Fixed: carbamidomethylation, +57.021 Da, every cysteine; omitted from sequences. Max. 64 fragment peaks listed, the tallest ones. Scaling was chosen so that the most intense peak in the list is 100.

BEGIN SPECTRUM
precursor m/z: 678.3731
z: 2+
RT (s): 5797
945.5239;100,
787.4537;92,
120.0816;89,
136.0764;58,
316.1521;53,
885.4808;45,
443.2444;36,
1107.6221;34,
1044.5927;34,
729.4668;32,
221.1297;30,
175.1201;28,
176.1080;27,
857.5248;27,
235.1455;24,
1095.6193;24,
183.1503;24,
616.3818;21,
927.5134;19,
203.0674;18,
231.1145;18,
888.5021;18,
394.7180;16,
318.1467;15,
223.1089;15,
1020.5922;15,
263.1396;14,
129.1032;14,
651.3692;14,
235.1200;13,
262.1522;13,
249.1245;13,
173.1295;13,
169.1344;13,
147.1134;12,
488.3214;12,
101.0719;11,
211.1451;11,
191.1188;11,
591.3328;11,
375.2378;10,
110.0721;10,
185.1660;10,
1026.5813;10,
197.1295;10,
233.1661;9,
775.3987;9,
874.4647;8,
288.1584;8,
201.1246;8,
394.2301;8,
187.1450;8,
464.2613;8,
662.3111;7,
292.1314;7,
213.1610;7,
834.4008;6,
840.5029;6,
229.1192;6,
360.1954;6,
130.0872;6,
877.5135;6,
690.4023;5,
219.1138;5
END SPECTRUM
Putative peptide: FTSYQLQLLSR
Match confidence: secure, 99%
Modifications: none
Cleavages seen: 9 of 10
Protein: Glycogenin glucosyltransferase (CAALFM_C101360CA, A0A1D8PCG4)
Residues: 50-60
Species: Candida albicans
Observed mass: 1354.732 Da
Residues whose order the peaks leave open: F1-T2
Labelled peaks: 175.1201: y1, 262.1522: y2, 375.2378: y3, 488.3214: y4, 616.3818: y5, 729.4668: y6, 857.5248: y7, 1020.5922: y8, 1107.6221: y9, 249.1245: b2, 840.5029: y7-NH3, 231.1145: b2-H2O, 318.1467: b3-H2O, 221.1297: a2, 101.0719: imm. Q, 120.0816: imm. F, 136.0764: imm. Y

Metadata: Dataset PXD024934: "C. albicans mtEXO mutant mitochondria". Sample from Candida albicans. Experimental condition: material: isolated mitochondria; extract: FASP trypsin digest. Digestion enzyme: trypsin. Peptides were fragmented with HCD and the spectra were recorded on LTQ Orbitrap Elite.